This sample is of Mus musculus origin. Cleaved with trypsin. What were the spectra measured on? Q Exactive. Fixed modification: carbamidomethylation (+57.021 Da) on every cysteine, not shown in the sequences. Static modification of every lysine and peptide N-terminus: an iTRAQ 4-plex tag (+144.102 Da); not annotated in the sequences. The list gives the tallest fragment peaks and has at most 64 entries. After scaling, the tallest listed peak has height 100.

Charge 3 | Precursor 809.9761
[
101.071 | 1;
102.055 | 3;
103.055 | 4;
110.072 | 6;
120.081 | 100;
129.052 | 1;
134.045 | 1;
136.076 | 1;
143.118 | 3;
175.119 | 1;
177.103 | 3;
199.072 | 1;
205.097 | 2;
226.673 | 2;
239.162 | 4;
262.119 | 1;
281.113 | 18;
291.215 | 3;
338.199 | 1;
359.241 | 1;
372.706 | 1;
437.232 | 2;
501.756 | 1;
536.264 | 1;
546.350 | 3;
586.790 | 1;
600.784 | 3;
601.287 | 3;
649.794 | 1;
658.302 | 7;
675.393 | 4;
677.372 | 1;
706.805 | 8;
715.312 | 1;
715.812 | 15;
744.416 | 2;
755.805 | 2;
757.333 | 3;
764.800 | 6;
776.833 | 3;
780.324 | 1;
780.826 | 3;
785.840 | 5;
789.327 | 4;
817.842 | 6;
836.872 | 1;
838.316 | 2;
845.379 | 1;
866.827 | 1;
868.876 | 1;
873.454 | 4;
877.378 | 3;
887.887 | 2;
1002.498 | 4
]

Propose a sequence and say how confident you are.
KEES[Phospho]EES[Phospho]EDDM[Oxidation]GFGLFD, probability 99%

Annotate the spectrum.
102.055 Imm-E
120.081 Imm-F
134.045 y1
177.103 internal-GF-CO
205.097 internal-GF
262.119 internal-GFG
281.113 y2
338.199 b3++
372.706 b4-H3PO4++
437.232 b5-H3PO4++
501.756 b6-H3PO4++
546.350 b2
675.393 b3
744.416 b4-H3PO4
764.800 b10-H3PO4++
838.316 b11-H3PO4++
866.827 b12-H3PO4++
873.454 b5-H3PO4
1002.498 b6-H3PO4